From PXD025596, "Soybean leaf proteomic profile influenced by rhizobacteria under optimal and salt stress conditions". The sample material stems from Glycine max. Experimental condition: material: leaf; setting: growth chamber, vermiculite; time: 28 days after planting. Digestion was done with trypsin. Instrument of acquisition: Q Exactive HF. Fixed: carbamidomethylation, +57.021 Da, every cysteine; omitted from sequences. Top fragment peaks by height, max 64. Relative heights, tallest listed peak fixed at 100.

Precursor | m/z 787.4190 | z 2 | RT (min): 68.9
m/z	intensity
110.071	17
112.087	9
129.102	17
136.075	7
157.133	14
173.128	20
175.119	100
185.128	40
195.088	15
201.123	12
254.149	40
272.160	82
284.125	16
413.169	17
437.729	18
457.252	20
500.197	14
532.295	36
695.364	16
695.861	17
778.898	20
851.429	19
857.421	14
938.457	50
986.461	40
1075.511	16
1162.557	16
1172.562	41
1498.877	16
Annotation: [(112.087, "imm. R-NH3"), (157.133, "a2"), (173.128, "int(SI-CO)"), (175.119, "y1"), (185.128, "b2"), (201.123, "int(SI)"), (254.149, "b3-H2O"), (272.160, "b3"), (437.729, "y7 2+"), (532.295, "y4"), (695.364, "y12 2+"), (695.861, "y12 2+ iso1"), (778.898, "precursor-NH3 2+"), (857.421, "y7-NH3"), (986.461, "y8-NH3"), (1172.562, "y10-NH3")]
Candidate peptides: {"LASISVENVESNRR": "90%"}
Neutral mass: 1572.823 Da
Residues whose order the peaks leave open: L1-A2, I4-E7, N8-E10, S11-R13